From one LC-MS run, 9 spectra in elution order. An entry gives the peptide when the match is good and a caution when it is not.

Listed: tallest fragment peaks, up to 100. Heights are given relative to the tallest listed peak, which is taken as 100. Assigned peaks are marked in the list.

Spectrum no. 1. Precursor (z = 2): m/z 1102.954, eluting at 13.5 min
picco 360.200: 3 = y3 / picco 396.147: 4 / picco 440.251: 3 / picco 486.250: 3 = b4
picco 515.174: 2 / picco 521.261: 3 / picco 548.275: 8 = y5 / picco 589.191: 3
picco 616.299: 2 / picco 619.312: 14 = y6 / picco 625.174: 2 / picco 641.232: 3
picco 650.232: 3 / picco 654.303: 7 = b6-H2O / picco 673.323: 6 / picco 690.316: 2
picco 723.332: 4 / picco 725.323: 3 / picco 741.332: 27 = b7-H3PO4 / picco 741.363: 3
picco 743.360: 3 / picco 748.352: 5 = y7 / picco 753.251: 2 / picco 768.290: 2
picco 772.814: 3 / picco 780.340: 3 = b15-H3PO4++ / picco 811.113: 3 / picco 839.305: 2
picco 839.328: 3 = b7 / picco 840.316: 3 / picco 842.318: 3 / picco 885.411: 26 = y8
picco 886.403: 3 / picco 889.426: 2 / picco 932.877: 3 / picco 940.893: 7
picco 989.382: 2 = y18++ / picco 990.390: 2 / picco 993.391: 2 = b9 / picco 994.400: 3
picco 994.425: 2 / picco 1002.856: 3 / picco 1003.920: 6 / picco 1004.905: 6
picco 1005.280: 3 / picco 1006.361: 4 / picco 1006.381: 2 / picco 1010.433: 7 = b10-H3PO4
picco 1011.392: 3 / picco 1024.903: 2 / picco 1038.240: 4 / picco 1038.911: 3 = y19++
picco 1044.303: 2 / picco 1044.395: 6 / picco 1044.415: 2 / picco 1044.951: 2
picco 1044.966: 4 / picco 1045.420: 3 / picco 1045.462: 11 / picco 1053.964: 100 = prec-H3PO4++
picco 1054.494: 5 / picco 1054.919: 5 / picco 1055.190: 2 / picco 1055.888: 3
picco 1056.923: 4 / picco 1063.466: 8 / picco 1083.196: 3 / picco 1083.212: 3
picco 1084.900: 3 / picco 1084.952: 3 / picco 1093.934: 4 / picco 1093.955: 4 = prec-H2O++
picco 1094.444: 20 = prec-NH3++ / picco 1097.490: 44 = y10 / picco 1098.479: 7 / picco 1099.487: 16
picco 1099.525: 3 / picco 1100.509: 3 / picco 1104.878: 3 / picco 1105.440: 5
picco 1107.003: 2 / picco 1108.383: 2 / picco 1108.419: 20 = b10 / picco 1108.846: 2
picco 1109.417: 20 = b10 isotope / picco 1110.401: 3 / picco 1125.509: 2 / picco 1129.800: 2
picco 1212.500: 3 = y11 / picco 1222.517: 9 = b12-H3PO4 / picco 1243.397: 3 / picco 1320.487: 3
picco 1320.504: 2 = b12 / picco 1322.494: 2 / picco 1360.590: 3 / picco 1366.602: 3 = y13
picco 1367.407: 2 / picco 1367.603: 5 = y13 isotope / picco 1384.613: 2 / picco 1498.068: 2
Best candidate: KVEEEGS[+79.9663]PGDPDHEASTQGR (0.99)
Elemental formula: C85H134N27O40P | Calculated monoisotopic mass: 2203.9019 Da | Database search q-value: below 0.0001 | Protein match: Opioid growth factor receptor (OGFR, Q9NZT2)

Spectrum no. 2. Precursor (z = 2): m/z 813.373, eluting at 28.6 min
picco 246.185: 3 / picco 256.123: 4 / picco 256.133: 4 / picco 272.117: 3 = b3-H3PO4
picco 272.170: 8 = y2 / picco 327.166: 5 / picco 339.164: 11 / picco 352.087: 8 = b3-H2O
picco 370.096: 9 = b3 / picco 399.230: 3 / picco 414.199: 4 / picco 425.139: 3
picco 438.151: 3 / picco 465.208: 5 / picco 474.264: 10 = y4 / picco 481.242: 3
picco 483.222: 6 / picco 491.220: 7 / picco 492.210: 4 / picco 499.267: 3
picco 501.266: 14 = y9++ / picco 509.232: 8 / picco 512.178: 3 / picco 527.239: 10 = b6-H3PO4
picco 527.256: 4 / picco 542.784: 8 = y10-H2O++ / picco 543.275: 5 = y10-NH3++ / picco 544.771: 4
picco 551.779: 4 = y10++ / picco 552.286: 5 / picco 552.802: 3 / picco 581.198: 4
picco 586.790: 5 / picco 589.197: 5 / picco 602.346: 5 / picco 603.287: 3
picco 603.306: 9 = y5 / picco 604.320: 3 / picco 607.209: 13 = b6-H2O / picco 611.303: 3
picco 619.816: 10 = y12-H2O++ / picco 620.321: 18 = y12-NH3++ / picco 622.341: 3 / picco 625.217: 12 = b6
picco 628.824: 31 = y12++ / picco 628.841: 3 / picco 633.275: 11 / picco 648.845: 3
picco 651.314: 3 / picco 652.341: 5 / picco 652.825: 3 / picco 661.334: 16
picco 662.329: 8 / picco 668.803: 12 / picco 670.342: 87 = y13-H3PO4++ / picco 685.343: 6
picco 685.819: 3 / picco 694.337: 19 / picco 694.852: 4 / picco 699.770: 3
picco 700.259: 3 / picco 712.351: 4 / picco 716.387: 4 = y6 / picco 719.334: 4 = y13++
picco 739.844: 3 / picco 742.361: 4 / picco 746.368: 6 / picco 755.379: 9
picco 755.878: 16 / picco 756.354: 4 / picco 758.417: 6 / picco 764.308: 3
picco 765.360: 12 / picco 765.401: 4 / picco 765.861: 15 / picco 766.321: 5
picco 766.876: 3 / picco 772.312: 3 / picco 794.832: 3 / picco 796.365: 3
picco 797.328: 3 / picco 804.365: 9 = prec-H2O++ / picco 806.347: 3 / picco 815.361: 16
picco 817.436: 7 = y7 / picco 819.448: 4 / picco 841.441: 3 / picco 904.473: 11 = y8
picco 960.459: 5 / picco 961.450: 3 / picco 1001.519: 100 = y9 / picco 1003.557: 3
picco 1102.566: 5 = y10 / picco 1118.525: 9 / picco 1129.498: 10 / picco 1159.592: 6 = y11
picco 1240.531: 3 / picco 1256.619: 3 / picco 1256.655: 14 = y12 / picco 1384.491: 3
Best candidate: STT[+79.9663]PGTPSTIETTPR (0.95)
Elemental formula: C64H109N18O29P | Calculated monoisotopic mass: 1624.7345 Da | Protein match: Protein CBFA2T1 (RUNX1T1, Q06455)

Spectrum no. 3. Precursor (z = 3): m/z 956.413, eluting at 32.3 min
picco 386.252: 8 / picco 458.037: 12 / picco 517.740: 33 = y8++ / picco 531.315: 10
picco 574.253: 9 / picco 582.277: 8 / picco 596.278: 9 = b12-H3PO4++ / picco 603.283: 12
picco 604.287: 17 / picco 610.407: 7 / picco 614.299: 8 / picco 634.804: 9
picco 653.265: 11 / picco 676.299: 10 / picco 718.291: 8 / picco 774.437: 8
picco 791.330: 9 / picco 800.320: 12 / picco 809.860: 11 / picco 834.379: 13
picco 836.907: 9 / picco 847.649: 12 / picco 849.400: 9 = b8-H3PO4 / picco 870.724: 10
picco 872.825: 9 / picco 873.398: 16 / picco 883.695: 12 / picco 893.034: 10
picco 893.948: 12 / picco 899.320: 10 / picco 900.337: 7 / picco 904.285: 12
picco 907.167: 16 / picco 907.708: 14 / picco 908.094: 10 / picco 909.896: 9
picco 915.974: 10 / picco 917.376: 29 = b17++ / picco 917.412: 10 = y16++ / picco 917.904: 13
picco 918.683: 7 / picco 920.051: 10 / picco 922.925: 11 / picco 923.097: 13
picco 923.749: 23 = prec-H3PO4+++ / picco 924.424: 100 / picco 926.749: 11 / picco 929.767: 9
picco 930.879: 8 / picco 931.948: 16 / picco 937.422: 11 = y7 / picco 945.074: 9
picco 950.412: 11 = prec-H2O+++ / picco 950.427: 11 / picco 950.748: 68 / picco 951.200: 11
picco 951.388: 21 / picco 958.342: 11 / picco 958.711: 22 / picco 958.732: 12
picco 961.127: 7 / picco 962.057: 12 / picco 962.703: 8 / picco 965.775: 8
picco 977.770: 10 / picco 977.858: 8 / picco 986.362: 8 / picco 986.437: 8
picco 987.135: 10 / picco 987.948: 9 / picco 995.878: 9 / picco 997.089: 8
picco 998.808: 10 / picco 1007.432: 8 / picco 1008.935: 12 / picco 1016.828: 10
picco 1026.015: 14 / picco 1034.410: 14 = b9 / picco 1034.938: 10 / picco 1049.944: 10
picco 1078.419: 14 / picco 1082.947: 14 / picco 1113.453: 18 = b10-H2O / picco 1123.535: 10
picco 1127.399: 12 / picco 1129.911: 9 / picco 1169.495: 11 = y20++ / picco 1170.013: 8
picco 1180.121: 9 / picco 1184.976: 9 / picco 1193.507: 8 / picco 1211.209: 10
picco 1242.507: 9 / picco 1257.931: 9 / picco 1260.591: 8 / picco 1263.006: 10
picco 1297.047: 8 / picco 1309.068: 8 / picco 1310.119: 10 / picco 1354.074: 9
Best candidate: EEASLLS[+79.9663]HSPGTSNQSQPC[+57.0215]S[+79.9663]PKPIR (0.45); or EEASLLSHS[+79.9663]PGTSNQSQPC[+57.0215]S[+79.9663]PKPIR (0.30); or EEAS[+79.9663]LLSHSPGTSNQSQPC[+57.0215]S[+79.9663]PKPIR (0.10)
Same sequence; the site is what is uncertain.
Protein match: mRNA (2'-O-methyladenosine-N(6)-)-methyltransferase (PCIF1, Q9H4Z3)

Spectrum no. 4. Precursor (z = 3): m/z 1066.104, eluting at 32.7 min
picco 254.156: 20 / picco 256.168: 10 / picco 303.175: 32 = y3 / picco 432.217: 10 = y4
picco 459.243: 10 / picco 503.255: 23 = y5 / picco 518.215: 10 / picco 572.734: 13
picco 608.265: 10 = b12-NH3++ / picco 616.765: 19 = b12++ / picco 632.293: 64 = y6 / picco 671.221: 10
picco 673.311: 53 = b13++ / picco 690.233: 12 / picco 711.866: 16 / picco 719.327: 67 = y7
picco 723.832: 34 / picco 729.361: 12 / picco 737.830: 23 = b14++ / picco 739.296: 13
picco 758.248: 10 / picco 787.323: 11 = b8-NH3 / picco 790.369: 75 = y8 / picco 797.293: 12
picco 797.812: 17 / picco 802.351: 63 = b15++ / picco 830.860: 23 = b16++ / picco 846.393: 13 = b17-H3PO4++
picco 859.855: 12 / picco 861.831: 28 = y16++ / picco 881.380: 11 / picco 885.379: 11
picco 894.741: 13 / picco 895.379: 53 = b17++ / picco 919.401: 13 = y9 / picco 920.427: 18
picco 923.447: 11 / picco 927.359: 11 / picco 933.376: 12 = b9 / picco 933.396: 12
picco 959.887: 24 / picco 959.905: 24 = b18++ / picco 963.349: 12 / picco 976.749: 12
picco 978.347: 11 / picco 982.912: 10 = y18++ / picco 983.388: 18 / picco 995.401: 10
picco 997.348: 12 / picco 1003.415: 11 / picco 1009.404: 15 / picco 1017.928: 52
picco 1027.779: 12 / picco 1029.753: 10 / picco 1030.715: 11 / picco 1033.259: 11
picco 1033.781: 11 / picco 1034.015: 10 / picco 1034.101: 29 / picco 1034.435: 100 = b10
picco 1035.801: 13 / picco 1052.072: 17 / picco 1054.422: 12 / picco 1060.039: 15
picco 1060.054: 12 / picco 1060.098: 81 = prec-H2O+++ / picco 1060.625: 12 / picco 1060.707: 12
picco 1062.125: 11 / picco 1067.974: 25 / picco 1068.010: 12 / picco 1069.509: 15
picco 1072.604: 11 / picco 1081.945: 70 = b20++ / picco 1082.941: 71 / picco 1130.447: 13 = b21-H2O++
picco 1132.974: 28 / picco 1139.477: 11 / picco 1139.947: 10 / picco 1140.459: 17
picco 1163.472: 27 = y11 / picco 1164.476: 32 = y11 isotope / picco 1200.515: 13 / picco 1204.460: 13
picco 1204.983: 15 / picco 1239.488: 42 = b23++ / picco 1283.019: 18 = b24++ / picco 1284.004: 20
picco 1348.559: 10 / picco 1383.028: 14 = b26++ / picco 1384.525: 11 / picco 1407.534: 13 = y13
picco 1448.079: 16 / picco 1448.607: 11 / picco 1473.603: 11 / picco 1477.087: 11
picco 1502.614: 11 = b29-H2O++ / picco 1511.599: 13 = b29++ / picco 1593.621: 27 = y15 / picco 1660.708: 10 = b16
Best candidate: RPGAS[+79.9663]PTGETPTIEEGEEDEDEASEAEGAR (0.75); or PRGAS[+79.9663]PTGETPTIEEGEEDEDEASEAEGAR (0.10); or RPGASPT[+79.9663]GETPTIEEGEEDEDEASEAEGAR (0.10)
Protein match: Anion exchange protein 2 (SLC4A2, P04920)

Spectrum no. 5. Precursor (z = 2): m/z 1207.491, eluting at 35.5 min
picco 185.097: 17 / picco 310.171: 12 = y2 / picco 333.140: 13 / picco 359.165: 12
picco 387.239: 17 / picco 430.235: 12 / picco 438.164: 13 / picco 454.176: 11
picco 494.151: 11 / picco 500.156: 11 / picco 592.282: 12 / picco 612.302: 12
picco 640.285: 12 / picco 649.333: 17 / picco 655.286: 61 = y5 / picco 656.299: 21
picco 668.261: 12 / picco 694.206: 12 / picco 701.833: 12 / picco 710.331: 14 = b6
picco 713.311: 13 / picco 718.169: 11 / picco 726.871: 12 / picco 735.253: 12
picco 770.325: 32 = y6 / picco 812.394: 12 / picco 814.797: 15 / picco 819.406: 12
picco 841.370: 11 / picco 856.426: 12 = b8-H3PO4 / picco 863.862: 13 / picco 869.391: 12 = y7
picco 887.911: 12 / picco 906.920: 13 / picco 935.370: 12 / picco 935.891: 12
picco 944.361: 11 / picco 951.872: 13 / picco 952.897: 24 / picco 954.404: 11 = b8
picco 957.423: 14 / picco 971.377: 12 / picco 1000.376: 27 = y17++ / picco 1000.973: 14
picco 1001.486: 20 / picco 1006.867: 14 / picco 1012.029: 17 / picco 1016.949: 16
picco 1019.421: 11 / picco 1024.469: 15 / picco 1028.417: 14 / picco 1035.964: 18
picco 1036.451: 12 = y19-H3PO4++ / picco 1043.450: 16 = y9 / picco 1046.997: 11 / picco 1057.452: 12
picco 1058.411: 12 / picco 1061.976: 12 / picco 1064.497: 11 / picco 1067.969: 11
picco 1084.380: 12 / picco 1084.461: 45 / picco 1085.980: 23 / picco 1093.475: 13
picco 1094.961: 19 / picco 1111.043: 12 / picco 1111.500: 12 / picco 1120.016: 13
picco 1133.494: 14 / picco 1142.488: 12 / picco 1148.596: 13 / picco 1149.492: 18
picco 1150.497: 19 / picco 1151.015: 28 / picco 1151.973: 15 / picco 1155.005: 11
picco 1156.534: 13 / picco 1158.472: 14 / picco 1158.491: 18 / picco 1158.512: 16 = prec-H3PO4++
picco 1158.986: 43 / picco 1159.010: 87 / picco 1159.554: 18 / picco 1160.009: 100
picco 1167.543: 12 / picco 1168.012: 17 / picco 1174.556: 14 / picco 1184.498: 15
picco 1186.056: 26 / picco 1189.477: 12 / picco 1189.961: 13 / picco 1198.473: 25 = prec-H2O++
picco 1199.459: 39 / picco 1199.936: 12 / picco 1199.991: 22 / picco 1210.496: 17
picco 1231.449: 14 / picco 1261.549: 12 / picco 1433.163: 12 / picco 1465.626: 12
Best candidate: LMGIKS[+79.9663]EDEAGC[+57.0215]SSVDEESYK (0.90)
Elemental formula: C95H153N24O43PS2 | Calculated monoisotopic mass: 2412.9702 Da | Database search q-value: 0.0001 | Protein match: Arginine/serine-rich coiled-coil protein 2 (RSRC2, Q7L4I2)

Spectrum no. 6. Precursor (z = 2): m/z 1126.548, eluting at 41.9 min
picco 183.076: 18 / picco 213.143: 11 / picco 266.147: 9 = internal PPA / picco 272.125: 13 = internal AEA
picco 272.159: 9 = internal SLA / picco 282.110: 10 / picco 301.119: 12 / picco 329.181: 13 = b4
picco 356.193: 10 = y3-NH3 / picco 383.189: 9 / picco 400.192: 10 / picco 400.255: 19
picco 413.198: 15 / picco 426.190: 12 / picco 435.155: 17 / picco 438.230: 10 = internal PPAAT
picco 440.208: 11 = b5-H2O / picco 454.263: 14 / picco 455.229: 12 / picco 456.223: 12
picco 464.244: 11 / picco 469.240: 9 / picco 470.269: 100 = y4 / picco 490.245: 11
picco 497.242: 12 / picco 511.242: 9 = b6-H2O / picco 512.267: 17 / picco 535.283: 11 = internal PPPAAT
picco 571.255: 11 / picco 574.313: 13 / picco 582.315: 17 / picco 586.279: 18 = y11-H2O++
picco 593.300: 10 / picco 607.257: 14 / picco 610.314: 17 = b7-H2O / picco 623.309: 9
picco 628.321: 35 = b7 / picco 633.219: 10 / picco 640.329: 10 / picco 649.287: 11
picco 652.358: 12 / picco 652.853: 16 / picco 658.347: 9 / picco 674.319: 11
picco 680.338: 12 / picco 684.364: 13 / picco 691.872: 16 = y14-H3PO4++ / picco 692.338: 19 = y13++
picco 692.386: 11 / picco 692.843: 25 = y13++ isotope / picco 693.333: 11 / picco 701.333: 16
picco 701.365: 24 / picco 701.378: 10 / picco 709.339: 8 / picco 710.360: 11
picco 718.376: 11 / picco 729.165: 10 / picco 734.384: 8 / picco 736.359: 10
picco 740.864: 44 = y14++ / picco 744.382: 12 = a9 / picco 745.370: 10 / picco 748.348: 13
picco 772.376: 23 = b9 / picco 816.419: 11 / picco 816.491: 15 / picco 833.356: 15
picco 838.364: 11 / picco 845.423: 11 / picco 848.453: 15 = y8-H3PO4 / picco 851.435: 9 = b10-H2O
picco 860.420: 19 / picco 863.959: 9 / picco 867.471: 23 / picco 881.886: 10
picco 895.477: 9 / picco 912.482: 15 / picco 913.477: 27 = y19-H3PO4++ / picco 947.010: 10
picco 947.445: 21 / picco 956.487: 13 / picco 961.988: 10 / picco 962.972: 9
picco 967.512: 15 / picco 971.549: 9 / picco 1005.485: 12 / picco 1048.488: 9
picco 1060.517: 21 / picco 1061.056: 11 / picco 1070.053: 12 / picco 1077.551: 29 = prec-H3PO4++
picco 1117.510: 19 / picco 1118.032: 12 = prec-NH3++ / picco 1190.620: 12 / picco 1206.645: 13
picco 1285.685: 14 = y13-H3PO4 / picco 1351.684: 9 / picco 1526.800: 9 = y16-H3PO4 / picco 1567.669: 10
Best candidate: GSLAEAVGSPPPAATPT[+79.9663]PTPPTR (0.40); or GSLAEAVGSPPPAATPTPT[+79.9663]PPTR (0.35); or GSLAEAVGSPPPAAT[+79.9663]PTPTPPTR (0.10)
Same sequence; the site is what is uncertain.
Protein match: Epsin-1 (EPN1, Q9Y6I3)

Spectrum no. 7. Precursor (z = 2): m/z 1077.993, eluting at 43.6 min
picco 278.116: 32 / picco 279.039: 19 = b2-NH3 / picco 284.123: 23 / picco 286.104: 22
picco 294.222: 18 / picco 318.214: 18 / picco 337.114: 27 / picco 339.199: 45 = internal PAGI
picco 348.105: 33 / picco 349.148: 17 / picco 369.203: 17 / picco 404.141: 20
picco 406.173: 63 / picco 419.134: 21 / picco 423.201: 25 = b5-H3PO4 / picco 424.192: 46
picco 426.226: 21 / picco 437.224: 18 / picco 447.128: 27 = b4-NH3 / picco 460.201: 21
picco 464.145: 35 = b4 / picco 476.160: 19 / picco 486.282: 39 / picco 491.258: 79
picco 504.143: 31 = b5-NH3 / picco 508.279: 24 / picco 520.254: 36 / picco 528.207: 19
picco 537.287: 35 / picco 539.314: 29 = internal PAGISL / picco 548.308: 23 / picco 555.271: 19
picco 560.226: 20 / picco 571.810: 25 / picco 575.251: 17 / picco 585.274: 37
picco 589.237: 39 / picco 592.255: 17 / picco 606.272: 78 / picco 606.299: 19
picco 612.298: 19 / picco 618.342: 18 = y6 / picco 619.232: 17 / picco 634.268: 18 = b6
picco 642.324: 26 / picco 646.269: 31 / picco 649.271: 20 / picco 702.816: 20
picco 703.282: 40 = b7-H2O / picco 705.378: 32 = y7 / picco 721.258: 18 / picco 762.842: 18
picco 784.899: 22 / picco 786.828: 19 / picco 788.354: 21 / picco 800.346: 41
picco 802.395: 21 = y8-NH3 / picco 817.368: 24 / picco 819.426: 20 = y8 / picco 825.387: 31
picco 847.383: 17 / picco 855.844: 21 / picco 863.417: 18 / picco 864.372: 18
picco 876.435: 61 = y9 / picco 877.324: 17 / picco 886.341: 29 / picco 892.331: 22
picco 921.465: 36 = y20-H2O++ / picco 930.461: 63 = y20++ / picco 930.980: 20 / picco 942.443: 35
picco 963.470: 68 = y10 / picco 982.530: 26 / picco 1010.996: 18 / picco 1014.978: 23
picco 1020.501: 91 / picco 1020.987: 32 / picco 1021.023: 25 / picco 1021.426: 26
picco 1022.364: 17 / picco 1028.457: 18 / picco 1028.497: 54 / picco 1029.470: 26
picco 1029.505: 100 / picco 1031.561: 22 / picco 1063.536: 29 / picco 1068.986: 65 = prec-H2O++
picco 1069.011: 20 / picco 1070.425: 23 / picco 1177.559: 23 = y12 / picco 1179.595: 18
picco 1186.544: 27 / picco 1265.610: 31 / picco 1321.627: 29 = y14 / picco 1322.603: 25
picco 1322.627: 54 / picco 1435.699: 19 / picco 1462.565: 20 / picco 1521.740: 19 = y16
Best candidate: QS[+79.9663]PAGISLGSDVSGNSAETGLK (0.99)
Elemental formula: C85H144N25O38P | Calculated monoisotopic mass: 2153.9842 Da | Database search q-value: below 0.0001 | Protein match: AP-4 complex subunit epsilon-1 (AP4E1, Q9UPM8)

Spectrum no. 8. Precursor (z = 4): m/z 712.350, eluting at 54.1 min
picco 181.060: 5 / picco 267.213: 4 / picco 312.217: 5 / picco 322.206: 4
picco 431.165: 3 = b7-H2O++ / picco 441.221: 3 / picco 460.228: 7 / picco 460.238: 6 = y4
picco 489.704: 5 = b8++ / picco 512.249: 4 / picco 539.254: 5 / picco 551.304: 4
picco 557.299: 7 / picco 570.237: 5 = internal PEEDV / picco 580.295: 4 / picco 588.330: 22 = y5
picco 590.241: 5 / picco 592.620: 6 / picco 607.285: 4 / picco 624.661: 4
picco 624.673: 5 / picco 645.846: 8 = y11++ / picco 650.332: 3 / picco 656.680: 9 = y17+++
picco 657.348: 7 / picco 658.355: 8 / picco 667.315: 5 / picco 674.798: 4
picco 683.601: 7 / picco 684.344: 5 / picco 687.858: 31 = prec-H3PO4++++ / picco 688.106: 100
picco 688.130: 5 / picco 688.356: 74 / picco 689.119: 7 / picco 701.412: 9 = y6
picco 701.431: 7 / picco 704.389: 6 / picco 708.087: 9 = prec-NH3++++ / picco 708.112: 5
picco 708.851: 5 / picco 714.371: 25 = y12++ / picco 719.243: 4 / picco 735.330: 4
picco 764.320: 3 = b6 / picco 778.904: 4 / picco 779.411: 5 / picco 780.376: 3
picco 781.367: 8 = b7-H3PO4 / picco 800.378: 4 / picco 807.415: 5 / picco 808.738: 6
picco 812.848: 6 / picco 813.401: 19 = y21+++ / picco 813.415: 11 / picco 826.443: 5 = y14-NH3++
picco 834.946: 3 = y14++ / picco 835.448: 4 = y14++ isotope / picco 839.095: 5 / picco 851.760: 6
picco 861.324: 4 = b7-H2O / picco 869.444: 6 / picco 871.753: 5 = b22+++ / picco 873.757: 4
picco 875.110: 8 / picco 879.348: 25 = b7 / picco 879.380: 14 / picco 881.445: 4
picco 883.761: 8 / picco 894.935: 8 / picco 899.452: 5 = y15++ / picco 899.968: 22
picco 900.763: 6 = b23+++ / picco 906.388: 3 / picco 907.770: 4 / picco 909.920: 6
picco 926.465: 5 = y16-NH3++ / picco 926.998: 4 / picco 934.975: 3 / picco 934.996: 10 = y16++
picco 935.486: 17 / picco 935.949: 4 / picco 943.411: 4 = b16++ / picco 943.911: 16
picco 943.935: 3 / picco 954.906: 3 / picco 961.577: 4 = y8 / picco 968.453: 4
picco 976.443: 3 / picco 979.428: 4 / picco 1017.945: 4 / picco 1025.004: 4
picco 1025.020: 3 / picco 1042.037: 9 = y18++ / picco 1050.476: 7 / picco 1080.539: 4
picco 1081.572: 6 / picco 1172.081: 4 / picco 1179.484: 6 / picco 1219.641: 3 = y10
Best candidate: KS[+79.9663]LPEEDVAEIQHAEEFLIKPESK (0.99)
Elemental formula: C123H197N30O45P | Calculated monoisotopic mass: 2845.3787 Da | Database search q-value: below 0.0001 | Protein match: H/ACA ribonucleoprotein complex subunit DKC1 (DKC1, O60832)

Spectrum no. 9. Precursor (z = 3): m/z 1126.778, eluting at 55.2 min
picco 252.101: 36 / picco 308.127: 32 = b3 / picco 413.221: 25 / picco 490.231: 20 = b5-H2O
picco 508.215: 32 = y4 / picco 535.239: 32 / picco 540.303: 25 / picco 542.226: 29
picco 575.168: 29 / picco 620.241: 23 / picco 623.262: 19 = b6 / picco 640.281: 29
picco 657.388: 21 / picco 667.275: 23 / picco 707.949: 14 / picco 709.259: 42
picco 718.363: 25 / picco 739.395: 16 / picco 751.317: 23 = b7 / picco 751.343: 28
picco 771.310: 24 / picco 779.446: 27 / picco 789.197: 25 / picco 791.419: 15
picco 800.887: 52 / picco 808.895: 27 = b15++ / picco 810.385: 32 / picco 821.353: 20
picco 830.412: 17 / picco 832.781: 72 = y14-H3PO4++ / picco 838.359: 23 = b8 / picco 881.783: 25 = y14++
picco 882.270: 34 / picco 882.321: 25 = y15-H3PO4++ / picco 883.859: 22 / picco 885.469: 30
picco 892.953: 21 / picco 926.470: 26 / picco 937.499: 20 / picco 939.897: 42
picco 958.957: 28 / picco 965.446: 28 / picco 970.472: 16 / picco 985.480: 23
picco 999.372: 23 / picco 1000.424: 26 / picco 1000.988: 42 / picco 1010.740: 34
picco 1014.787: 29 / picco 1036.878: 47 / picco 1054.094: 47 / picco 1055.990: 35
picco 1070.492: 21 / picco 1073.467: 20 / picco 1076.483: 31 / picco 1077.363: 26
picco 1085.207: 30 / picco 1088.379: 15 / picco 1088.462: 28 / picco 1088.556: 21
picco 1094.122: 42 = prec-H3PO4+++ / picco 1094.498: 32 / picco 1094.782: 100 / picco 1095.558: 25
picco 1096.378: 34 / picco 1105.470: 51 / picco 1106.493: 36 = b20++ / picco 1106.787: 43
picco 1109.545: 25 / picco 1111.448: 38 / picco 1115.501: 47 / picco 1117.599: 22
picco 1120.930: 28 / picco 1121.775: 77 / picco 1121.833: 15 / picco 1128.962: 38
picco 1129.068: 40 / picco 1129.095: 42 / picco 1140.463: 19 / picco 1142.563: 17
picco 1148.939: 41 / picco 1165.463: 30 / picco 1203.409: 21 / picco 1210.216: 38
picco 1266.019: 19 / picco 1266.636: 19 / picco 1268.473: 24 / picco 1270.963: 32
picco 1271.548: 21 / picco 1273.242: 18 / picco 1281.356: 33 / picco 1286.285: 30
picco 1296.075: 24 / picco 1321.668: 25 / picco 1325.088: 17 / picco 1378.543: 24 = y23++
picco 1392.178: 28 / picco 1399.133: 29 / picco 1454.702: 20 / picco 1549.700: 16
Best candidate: GYSSLDQSPDEKPLVALDT[+79.9663]DS[+79.9663]DDDFDMSR (0.45); or GYSSLDQSPDEKPLVALDTDS[+79.9663]DDDFDMS[+79.9663]R (0.25); or GYSSLDQSPDEKPLVALDT[+79.9663]DSDDDFDMS[+79.9663]R (0.15)
Same sequence; the site is what is uncertain.
Protein match: Protein FAM219A (FAM219A, Q8IW50)

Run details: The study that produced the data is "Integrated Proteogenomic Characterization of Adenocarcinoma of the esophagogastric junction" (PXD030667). The sample material stems from Homo sapiens. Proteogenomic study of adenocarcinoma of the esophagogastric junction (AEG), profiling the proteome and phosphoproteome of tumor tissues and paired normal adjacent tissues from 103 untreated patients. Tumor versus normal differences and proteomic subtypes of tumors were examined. Cleaved with trypsin. MS instrument: autoflex.